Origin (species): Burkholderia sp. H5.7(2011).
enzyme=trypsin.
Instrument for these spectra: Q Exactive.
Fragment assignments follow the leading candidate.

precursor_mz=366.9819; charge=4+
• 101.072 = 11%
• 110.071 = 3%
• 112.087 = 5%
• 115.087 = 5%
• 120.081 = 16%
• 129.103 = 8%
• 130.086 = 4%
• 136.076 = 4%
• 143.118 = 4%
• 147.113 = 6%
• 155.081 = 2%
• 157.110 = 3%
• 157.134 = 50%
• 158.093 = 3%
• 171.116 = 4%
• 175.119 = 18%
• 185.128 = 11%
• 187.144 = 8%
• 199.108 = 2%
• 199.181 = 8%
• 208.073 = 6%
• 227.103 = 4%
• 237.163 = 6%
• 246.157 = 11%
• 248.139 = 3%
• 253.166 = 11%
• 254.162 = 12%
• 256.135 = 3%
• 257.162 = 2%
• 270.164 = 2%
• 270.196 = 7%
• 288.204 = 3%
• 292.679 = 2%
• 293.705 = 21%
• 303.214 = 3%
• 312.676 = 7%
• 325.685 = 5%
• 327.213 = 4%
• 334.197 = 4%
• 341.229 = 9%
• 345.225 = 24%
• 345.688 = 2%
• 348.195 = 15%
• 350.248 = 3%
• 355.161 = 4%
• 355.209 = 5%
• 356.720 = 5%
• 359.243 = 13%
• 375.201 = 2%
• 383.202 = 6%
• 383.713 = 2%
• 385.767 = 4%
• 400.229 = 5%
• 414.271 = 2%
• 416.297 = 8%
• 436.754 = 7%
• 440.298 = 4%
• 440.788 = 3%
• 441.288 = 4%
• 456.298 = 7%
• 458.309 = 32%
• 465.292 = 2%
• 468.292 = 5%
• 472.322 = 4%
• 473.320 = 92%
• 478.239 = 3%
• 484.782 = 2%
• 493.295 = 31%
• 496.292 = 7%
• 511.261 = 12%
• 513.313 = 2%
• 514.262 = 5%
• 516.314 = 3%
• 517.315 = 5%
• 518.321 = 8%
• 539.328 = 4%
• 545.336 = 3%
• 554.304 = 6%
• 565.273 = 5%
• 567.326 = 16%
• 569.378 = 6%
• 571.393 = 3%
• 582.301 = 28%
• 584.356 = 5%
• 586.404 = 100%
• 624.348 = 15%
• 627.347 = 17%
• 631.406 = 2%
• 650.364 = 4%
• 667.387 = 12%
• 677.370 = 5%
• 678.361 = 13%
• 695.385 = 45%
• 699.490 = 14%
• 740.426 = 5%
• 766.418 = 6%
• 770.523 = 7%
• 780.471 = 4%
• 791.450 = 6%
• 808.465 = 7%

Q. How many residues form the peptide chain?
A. The peptide is 13 residues long.

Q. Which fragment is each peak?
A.
147.113,y1
303.214,y2
416.297,y3
473.320,y4
237.163,y4^2
586.404,y5
293.705,y5^2
699.490,y6
350.248,y6^2
770.523,y7
385.767,y7^2
465.292,y12^3
185.128,b2
341.229,b3
171.116,b3^2
567.326,b5
695.385,b6
348.195,b6^2
766.418,b7
383.713,b7^2
129.103,y1-H2O
130.086,y1-NH3
456.298,y4-NH3
569.378,y5-NH3
677.370,b6-H2O
678.361,b6-NH3
375.201,b7-NH3^2
157.134,a2
539.328,a5
667.387,a6
199.108,int(PE-CO)
227.103,int(PE)
254.162,int(RP)
327.213,int(GLR)
355.161,int(PEQ)
383.202,int(RPE)
440.298,int(LGLR)
511.261,int(RPEQ)
101.072,imm(Q)
112.087,imm(R-NH3)

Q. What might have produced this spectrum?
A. {"ALRPEQAILGLRK": "high"}

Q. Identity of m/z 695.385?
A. The peak at m/z 695.385 is the ion b6, which here means the first 6 residues (ALRPEQ), charge 1+.

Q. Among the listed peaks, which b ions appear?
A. b2, b3, b5, b6 and b7.

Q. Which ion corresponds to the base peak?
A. The signal at m/z 586.404 is annotated y5: the last 5 residues (LGLRK), charge 1+.